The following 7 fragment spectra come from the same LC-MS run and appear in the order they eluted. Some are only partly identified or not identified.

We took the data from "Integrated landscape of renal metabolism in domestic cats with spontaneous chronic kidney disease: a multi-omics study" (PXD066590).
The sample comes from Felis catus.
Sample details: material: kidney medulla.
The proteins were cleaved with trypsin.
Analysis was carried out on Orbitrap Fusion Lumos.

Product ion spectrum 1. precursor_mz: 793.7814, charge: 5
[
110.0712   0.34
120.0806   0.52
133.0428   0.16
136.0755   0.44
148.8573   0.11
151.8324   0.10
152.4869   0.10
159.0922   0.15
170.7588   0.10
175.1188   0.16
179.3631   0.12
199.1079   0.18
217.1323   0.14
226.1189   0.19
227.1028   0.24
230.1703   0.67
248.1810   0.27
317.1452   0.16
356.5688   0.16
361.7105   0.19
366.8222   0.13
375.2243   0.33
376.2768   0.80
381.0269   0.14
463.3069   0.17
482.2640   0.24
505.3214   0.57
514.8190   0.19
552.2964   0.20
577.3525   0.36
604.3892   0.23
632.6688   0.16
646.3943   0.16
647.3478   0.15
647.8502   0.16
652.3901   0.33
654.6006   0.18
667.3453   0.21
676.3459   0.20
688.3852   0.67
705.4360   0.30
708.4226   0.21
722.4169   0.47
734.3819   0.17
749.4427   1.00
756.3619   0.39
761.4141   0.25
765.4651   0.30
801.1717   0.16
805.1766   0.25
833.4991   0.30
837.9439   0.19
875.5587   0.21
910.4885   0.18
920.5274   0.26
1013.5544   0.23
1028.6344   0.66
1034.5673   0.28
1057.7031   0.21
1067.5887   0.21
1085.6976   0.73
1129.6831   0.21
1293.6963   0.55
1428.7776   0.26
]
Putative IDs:
* [TMT6plex]-AHVANPSGASTEC[Carbamidomethyl]FVTDNADGTYQVEYTPFEK[TMT6plex] at M+1 (probable, 90%)
Modifications: a TMT 6/10/11-plex tag on the N-terminus, carbamidomethylation on C13 and a TMT 6/10/11-plex tag on K32 | Backbone bonds with an ion: 10 of 31 | Protein's organism: Felis catus
Fragment ions: H immonium at 110.0712, F immonium at 120.0806, C(cam) immonium at 133.0428, Y immonium at 136.0755, cleaved tag at 230.1703, internal GAST at 317.1452, b5(2+) at 361.7105, y4(2+) at 375.2243, y1 at 376.2768, b8(2+) at 482.2640, y2 at 505.3214, b10-18(2+) at 552.2964, y3 at 652.3901, b12-18(2+) at 667.3453, b12(2+) at 676.3459, b5 at 722.4169, y4 at 749.4427, b13(2+) at 756.3619, y6 at 1013.5544, b9 at 1034.5673

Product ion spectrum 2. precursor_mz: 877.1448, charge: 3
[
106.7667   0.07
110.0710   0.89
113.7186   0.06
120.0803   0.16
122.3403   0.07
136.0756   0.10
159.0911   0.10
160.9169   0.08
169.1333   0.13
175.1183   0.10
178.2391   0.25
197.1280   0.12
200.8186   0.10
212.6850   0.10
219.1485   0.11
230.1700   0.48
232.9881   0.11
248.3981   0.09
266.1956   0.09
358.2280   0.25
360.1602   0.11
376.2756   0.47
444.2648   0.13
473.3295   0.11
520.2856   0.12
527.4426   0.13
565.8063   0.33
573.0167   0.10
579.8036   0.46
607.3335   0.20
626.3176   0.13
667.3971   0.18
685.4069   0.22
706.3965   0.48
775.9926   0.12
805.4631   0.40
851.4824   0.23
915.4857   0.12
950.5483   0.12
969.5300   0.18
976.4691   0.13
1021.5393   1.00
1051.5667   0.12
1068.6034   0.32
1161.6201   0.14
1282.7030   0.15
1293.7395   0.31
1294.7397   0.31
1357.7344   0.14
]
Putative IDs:
* [TMT6plex]-DVYVVTDHIPVFVTM[Oxidation]YQK[TMT6plex] at M+1 (confident, 99%)
Modifications: a TMT 6/10/11-plex tag on the N-terminus, oxidation on M15 and a TMT 6/10/11-plex tag on K18 | Backbone bonds with an ion: 11 of 17 | Protein's organism: Felis catus
Fragment ions: H immonium at 110.0710, F immonium at 120.0803, Y immonium at 136.0756, internal PV-28 at 169.1333, internal PV at 197.1280, cleaved tag at 230.1700, y1 at 376.2756, b2 at 444.2648, b8(2+) at 579.8036, b3 at 607.3335, y3 at 667.3971, b4 at 706.3965, b5 at 805.4631, y5-64 at 851.4824, y5 at 915.4857, y6-64 at 950.5483, b7 at 1021.5393, y7 at 1161.6201, y9-64 at 1293.7395, y9-64 M+1 at 1294.7397, y9 at 1357.7344

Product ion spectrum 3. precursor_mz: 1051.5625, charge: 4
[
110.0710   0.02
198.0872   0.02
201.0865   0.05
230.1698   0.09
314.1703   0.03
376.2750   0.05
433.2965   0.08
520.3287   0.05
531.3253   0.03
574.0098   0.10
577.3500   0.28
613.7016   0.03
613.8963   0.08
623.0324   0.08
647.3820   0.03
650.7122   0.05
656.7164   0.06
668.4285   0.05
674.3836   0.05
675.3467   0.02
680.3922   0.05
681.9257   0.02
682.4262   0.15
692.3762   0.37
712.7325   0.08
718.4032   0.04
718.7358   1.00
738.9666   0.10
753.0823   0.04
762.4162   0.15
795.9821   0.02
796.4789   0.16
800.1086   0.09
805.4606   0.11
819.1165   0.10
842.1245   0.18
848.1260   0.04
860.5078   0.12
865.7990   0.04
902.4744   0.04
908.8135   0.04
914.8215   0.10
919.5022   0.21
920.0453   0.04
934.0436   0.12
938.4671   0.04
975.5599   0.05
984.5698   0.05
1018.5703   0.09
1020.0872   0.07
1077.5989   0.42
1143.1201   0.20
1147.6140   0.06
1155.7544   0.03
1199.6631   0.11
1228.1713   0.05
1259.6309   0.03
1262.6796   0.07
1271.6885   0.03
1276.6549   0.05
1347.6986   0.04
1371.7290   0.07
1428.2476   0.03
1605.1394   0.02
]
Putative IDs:
* [TMT6plex]-TIGTK[TMT6plex]PVAHIDQFTADMLGSAELAEEVNLN[Deamidated]GSGK[TMT6plex] at M+1 (probable, 90%)
Modifications: a TMT 6/10/11-plex tag on the N-terminus, a TMT 6/10/11-plex tag on K5, deamidation on N30 and a TMT 6/10/11-plex tag on K34 | Backbone bonds with an ion: 26 of 33 | Protein's organism: Felis catus
Fragment ions: H immonium at 110.0710, internal AE at 201.0865, cleaved tag at 230.1698, internal AEL at 314.1703, y1 at 376.2750, y2 at 433.2965, y3 at 520.3287, b11(3+) at 531.3253, b12(3+) at 574.0098, y4 at 577.3500, b8(2+) at 613.8963, b13(3+) at 623.0324, b14(3+) at 656.7164, y5-17 at 675.3467, b15(3+) at 680.3922, b9(2+) at 682.4262, y5 at 692.3762, b16(3+) at 718.7358, b10(2+) at 738.9666, b17(3+) at 762.4162, b11(2+) at 796.4789, b18(3+) at 800.1086, y6 at 805.4606, b19(3+) at 819.1165, b20(3+) at 848.1260, b12(2+) at 860.5078, y7-17 at 902.4744, b22(3+) at 914.8215, y7 at 919.5022, b13(2+) at 934.0436, b14-18(2+) at 975.5599, b14(2+) at 984.5698, y8 at 1018.5703, b15(2+) at 1020.0872, b16(2+) at 1077.5989, b17(2+) at 1143.1201, y9 at 1147.6140, b7 at 1155.7544, b18(2+) at 1199.6631, b19(2+) at 1228.1713, y10-17 at 1259.6309, b20-18(2+) at 1262.6796, b20(2+) at 1271.6885, y10 at 1276.6549, y11 at 1347.6986, b22(2+) at 1371.7290

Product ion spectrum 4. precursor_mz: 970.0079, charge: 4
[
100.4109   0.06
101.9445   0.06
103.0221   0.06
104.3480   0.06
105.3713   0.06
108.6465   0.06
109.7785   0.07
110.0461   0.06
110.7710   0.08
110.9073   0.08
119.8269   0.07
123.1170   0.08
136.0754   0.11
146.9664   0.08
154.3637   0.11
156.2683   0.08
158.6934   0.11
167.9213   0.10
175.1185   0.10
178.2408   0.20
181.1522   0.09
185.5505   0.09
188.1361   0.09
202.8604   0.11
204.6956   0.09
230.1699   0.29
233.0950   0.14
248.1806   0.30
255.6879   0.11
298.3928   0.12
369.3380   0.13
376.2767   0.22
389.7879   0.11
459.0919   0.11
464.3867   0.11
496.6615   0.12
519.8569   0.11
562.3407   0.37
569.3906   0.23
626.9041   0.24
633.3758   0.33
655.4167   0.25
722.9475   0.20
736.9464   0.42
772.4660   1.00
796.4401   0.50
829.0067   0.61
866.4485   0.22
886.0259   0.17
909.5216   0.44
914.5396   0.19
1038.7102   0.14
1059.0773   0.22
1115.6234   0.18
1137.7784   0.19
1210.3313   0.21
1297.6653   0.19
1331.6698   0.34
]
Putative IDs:
* [TMT6plex]-K[TMT6plex]PVIAAVN[Deamidated]GYALGGGC[Carbamidomethyl]ELAM[Oxidation]MC[Carbamidomethyl]DIIYAGEK[TMT6plex] at M+1 (probable, 90%)
Modifications: a TMT 6/10/11-plex tag on the N-terminus, a TMT 6/10/11-plex tag on K1, deamidation on N8, carbamidomethylation on C16, oxidation on M20, carbamidomethylation on C22 and a TMT 6/10/11-plex tag on K30 | Backbone bonds with an ion: 17 of 29 | Protein's organism: Felis catus
Fragment ions: Y immonium at 136.0754, cleaved tag at 230.1699, y1 at 376.2767, b6(2+) at 519.8569, y3 at 562.3407, b7(2+) at 569.3906, b8(2+) at 626.9041, y4 at 633.3758, b9(2+) at 655.4167, b10(2+) at 736.9464, b11(2+) at 772.4660, y5 at 796.4401, b12(2+) at 829.0067, b14(2+) at 886.0259, y6 at 909.5216, b15(2+) at 914.5396, b6 at 1038.7102, b17(2+) at 1059.0773, b18(2+) at 1115.6234, b7 at 1137.7784, y9 at 1297.6653

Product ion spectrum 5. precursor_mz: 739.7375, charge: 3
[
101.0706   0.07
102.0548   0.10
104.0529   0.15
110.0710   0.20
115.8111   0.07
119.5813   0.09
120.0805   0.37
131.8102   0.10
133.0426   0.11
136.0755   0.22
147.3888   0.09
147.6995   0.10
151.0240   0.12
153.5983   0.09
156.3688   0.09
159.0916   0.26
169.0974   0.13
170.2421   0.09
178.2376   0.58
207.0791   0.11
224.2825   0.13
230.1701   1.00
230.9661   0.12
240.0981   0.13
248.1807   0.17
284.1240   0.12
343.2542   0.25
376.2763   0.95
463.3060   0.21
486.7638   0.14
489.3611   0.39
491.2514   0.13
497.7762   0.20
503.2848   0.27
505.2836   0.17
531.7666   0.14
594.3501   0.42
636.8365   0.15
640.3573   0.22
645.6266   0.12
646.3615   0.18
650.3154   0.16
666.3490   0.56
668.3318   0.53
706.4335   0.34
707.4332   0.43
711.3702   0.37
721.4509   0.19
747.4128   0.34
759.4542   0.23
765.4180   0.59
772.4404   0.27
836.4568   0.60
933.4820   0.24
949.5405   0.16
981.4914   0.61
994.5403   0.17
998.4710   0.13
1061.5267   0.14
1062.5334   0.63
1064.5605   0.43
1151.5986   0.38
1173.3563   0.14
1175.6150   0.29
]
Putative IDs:
* [TMT6plex]-LYTVC[Carbamidomethyl]DVAMNIIMSK[TMT6plex] at M+1 (confident, 99%)
Modifications: a TMT 6/10/11-plex tag on the N-terminus, carbamidomethylation on C5 and a TMT 6/10/11-plex tag on K15 | Backbone bonds with an ion: 8 of 14 | Protein's organism: Felis catus
Fragment ions: M immonium at 104.0529, C(cam) immonium at 133.0426, Y immonium at 136.0755, cleaved tag at 230.1701, b1 at 343.2542, y1 at 376.2763, y2 at 463.3060, y3 at 594.3501, b4 at 706.4335, y4 at 707.4332, b6 at 981.4914, b8 at 1151.5986

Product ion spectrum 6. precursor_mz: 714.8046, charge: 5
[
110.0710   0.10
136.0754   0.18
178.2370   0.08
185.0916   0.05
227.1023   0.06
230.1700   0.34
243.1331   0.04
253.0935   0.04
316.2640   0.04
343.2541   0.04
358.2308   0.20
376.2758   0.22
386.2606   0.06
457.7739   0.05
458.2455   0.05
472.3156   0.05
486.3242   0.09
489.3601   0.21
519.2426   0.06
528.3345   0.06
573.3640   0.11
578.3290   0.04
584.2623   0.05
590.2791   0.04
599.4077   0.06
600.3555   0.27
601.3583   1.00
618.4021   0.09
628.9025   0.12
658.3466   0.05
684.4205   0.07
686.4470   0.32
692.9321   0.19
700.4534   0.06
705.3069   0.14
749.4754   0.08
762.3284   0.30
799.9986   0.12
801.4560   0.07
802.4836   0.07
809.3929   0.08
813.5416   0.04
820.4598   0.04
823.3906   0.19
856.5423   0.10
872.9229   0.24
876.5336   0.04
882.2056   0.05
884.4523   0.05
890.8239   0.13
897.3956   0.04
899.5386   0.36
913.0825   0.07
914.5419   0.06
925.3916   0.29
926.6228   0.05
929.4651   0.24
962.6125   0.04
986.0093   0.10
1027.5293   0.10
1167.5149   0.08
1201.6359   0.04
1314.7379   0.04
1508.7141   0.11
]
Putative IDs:
* [TMT6plex]-EC[Carbamidomethyl]AN[Deamidated]GYLELLDHVLLTLQK[TMT6plex]PSPELK[TMT6plex] at M+1 (probable, 90%)
Modifications: a TMT 6/10/11-plex tag on the N-terminus, carbamidomethylation on C2, deamidation on N4, a TMT 6/10/11-plex tag on K19 and a TMT 6/10/11-plex tag on K25 | Backbone bonds with an ion: 20 of 24 | Protein's organism: Felis catus
Fragment ions: H immonium at 110.0710, Y immonium at 136.0754, internal PS at 185.0916, internal PE at 227.1023, cleaved tag at 230.1700, internal LE at 243.1331, internal DH at 253.0935, y4(2+) at 358.2308, y1 at 376.2758, internal QK[TMT6plex] at 486.3242, y2 at 489.3601, b2 at 519.2426, b3 at 590.2791, internal LQK[TMT6plex] at 599.4077, y3 at 618.4021, y7(2+) at 628.9025, y8-17(2+) at 684.4205, y8(2+) at 692.9321, internal TLQK[TMT6plex] at 700.4534, b4 at 705.3069, y9(2+) at 749.4754, b5 at 762.3284, y10(2+) at 799.9986, y5 at 802.4836, b12(2+) at 823.3906, y11(2+) at 856.5423, b13(2+) at 872.9229, y19(3+) at 882.2056, b19(3+) at 890.8239, a6 at 897.3956, y6 at 899.5386, y12(2+) at 913.0825, b6 at 925.3916, b14(2+) at 929.4651, y13(2+) at 962.6125, b15(2+) at 986.0093, b16-18(2+) at 1027.5293, b8 at 1167.5149, b11 at 1508.7141

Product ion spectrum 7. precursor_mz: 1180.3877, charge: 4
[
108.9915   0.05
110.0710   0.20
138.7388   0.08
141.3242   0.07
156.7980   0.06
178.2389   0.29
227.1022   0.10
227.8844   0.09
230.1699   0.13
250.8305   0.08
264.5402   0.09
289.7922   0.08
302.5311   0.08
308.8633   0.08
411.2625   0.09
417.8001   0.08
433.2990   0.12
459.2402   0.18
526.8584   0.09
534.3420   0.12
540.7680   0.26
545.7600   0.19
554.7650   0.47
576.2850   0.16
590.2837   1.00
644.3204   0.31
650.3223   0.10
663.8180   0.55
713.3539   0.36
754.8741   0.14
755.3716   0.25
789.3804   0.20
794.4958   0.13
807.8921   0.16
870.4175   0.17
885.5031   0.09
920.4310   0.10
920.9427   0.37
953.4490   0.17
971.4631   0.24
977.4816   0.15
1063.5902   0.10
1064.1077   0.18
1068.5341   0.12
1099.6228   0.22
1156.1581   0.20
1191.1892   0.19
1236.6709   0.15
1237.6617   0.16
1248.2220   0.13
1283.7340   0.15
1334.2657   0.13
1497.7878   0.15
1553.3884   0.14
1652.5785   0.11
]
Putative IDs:
* [TMT6plex]-NDANPETHAFVTSPEIVTALAIAGTLK[TMT6plex]FNPETDFLTGK[TMT6plex] at M+1 (unlikely, 30%)
* [TMT6plex]-NDANPETHAFVTSPEIVTALAIAGTLK[TMT6plex]FN[Deamidated]PETDFLTGK[TMT6plex] (unlikely, 30%)
* anything else (possible, 40%)
Either deamidation, or the instrument picked a heavier isotope.
Fragment ions for the leading candidate: H immonium at 110.0710, internal PE at 227.1022, cleaved tag at 230.1699, y2 at 433.2990, b2 at 459.2402, y3 at 534.3420, b8-18(2+) at 545.7600, b8(2+) at 554.7650, b9(2+) at 590.2837, b4 at 644.3204, b10(2+) at 663.8180, b11(2+) at 713.3539, b12-18(2+) at 754.8741, b12-17(2+) at 755.3716, y5 at 794.4958, b6 at 870.4175, b15(2+) at 920.4310, b7-18 at 953.4490, b7 at 971.4631, y15(2+) at 1063.5902, b18-17(2+) at 1068.5341, y18(2+) at 1191.1892, y9 at 1236.6709, y11 at 1497.7878